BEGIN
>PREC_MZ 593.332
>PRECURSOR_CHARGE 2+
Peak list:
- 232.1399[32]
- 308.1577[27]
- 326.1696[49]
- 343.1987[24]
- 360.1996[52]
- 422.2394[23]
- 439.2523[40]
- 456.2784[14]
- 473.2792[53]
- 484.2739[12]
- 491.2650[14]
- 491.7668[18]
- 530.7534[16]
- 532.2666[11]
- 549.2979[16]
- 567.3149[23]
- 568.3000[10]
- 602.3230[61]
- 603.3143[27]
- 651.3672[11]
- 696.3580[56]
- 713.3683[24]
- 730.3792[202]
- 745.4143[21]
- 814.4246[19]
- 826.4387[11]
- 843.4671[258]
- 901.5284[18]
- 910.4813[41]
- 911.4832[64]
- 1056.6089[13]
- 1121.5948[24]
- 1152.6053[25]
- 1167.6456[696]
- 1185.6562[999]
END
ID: QK(+86.04)LQELQGR (confidence 90%)
Modified residues: hydroxyisobutyrylation on K2
Elemental formula: C50H88N16O17
Theoretical neutral mass: 1184.6513 Da
Cleavages seen: 6 of 8
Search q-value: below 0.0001
Taxon: Mus musculus
Order taken from the database: Q1-K2, G8-R9
Explained peaks:
y2+: 232.1399
b2-NH3+: 326.1696
b2+: 343.1987
y3+: 360.1996
y7++: 422.2394
b3-NH3+: 439.2523
b3+: 456.2784
y4+: 473.2792
internal-LQEL: 484.2739
b4-NH3+: 567.3149
y5+: 602.3230
b5-NH3+: 696.3580
y6-NH3+: 713.3683
y6+: 730.3792
y7-NH3+: 826.4387
y7+: 843.4671
p+: 1185.6562

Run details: This one is from Mus musculus. The protein sample was treated with trypsin for digestion. The data come from timsTOF Pro. Note that fragments of known charge are reported as if singly charged.